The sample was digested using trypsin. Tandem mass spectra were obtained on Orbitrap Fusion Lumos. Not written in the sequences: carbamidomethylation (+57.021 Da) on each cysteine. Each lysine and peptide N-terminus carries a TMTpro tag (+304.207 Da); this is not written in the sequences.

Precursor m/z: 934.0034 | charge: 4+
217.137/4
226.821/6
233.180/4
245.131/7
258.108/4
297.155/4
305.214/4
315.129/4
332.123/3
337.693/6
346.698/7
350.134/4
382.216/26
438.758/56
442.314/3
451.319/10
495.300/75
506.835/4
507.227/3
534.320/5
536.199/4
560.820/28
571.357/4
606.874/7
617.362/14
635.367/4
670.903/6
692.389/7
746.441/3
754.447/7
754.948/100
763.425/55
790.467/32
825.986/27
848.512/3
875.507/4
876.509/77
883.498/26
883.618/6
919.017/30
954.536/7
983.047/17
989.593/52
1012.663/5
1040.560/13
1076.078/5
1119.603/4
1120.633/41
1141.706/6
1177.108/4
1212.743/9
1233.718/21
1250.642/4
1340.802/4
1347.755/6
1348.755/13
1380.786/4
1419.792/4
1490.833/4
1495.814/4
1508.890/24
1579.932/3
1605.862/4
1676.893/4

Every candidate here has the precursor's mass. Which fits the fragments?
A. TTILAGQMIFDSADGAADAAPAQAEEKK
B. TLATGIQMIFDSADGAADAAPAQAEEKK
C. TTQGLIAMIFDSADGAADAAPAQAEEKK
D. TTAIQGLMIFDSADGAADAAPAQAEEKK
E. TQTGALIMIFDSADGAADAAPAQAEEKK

E; TQTGALIMIFDSADGAADAAPAQAEEKK. Number of matched b and y ions: 30 for A, 30 for B, 32 for C, 31 for D and 35 for E.

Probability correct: 99%
Interpreted peaks: 451.319 y(1); 883.618 y(2); 442.314 y(2)²⁺; 1012.663 y(3); 506.835 y(3)²⁺; 1141.706 y(4); 571.357 y(4)²⁺; 1212.743 y(5); 606.874 y(5)²⁺; 1340.802 y(6); 670.903 y(6)²⁺; 1508.890 y(8); 754.948 y(8)²⁺; 1579.932 y(9); 790.467 y(9)²⁺; 825.986 y(10)²⁺; 883.498 y(11)²⁺; 919.017 y(12)²⁺; 954.536 y(13)²⁺; 983.047 y(14)²⁺; 1040.560 y(15)²⁺; 1076.078 y(16)²⁺; 1119.603 y(17)²⁺; 1177.108 y(18)²⁺; 1250.642 y(19)²⁺; 534.320 b(2); 635.367 b(3); 692.389 b(4); 763.425 b(5); 876.509 b(6); 989.593 b(7); 1120.633 b(8); 1233.718 b(9); 1380.786 b(10); 1495.814 b(11); 746.441 y(8)-NH3²⁺; 617.362 b(3)-H2O; 848.512 a(6); 217.137 int IM-CO; 245.131 int IM; 258.108 int AAD; 297.155 int PAQ; 315.129 int ADGA; 332.123 int FDS-H2O; 350.134 int FDS; 507.227 int MIFD; 305.214 intact tag